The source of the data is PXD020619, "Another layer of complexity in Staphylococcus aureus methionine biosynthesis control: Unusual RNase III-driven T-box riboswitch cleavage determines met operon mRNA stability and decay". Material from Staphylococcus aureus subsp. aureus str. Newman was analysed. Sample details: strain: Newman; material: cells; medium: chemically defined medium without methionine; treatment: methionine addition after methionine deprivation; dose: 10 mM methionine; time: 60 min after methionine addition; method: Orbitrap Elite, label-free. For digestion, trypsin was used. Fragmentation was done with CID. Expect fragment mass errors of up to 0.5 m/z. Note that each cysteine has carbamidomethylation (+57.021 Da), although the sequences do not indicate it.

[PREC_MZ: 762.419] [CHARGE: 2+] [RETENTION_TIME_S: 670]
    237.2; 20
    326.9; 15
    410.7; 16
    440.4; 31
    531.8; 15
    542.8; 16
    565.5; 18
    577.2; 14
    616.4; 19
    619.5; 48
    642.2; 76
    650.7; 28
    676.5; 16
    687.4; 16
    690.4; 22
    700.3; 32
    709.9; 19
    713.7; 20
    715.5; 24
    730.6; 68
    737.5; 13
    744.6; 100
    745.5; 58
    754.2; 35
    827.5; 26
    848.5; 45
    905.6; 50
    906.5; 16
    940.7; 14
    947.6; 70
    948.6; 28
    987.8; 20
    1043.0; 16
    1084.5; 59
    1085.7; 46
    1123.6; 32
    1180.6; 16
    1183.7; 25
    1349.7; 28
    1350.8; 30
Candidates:
1. IKVVHVNDSKNDR [85%]
2. LKVVHVNDSKNDR [15%]
I/L variants: identical fragment masses.
Modified residues: none; Calculated monoisotopic mass: 1522.8216 Da; Explained intensity: 44%; Bond coverage: 7 of 12; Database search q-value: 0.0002; Source protein: Probable endonuclease 4 (nfo, A6QHA0); Location: 209-221; Organism: Staphylococcus aureus; Observed mass: 1522.823 Da
Ion assignments for the first candidate: 440.4 -> b4; 542.8 -> y9++; 619.5 -> y5; 642.2 -> y11++; 676.5 -> b6; 848.5 -> y7; 905.6 -> b8; 906.5 -> b8 M+1; 947.6 -> y8; 948.6 -> y8 M+1; 1084.5 -> y9; 1085.7 -> y9 M+1; 1183.7 -> y10; 1349.7 -> b12